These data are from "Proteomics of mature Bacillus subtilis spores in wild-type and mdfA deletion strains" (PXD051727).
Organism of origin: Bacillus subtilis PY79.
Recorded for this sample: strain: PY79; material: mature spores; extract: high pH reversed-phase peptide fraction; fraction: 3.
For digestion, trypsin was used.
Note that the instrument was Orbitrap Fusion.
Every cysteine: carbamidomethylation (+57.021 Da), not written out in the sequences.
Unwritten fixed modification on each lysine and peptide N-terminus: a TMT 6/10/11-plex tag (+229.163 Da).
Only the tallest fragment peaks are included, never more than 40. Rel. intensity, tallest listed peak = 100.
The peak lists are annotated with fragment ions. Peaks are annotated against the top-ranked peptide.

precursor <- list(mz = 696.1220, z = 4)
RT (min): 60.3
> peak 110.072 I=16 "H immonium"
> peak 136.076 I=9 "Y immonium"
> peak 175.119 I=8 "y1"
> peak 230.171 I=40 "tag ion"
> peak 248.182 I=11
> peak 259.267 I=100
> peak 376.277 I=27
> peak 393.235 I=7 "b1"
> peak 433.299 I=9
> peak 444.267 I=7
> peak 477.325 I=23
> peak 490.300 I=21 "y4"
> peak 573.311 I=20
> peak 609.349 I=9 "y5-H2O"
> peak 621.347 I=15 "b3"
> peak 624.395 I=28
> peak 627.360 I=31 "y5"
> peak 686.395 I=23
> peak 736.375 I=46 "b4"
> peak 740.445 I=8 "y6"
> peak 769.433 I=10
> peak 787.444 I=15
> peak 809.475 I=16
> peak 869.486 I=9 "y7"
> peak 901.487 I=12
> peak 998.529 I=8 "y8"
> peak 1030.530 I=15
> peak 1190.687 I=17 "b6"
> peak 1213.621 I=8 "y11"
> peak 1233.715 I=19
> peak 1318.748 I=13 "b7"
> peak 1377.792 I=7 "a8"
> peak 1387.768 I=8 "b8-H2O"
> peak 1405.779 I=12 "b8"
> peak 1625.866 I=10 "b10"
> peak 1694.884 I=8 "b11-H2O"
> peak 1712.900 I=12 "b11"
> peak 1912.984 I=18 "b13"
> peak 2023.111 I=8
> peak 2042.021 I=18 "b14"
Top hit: YLDDPKQSYGSAEEIHTITR
Match confidence: highly likely
Mass error: +7.3 ppm | Backbone bonds with an ion: 15 of 19 | Protein: Glycine betaine-binding protein OpuAC (opuAC, P46922) | Location: 106-125 | Protein's organism: Bacillus subtilis | Precursor neutral mass: 2780.459 Da
Apparently also in the isolation window: VDEITNETM[Oxidation]GQFTK, 3+, precursor 696.37. Ions: y1 376.277, b2 444.267, y2 477.325, b3 573.311, y3 624.395, b4 686.395, b5 787.444, y5 809.475, b6 901.487, b7 1030.530